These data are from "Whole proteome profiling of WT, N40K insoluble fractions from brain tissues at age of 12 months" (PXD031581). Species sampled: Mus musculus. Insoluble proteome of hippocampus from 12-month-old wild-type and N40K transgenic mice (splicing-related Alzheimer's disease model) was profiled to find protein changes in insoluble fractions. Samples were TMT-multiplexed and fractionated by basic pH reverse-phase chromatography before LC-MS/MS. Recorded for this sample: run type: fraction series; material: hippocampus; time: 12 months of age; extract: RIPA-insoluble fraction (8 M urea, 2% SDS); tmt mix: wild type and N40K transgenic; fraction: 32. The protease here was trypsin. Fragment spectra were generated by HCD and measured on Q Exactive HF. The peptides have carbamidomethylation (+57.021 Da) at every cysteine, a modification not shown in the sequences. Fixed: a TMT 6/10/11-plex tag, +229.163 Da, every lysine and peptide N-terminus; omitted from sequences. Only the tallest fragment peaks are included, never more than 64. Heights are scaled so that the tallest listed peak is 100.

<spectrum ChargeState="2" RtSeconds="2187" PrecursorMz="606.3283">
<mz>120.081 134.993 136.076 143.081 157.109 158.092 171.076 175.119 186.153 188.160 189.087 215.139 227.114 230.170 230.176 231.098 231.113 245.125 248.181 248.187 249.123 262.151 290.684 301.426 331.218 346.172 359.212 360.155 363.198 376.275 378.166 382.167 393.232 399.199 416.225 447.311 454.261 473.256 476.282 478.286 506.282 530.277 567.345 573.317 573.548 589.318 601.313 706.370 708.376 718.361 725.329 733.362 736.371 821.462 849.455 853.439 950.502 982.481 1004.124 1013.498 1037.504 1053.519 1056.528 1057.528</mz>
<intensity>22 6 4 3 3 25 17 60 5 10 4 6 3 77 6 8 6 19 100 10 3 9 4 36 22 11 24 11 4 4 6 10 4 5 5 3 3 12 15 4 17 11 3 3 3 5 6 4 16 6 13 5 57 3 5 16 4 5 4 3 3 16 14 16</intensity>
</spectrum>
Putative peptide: EFTEITSR
Match probability: 99%
Elemental formula: C50[13C]4H87N12[15N]O18 | Theoretical neutral mass: 1210.6397 Da | Share of listed intensity explained: 54% | Bond coverage: 6 of 7 | Protein match: SH3 domain-containing YSC84-like protein 1 (Sh3yl1, O08641) | Location: 22-29 | Species: Mus musculus | Order taken from the database: T3-E4
Matched peaks: 175.119 = y1 | 262.151 = y2 | 363.198 = y3 | 476.282 = y4 | 706.370 = y6 | 853.439 = y7 | 359.212 = b1 | 506.282 = b2 | 736.371 = b4 | 849.455 = b5 | 950.502 = b6 | 157.109 = y1-H2O | 158.092 = y1-NH3 | 245.125 = y2-NH3 | 346.172 = y3-NH3 | 589.318 = b3-H2O | 718.361 = b4-H2O | 331.218 = a1 | 478.286 = a2 | 708.376 = a4 | 821.462 = a5 | 360.155 = FTE-H2O internal | 378.166 = FTE internal | 120.081 = imm F | 230.170 = tag ion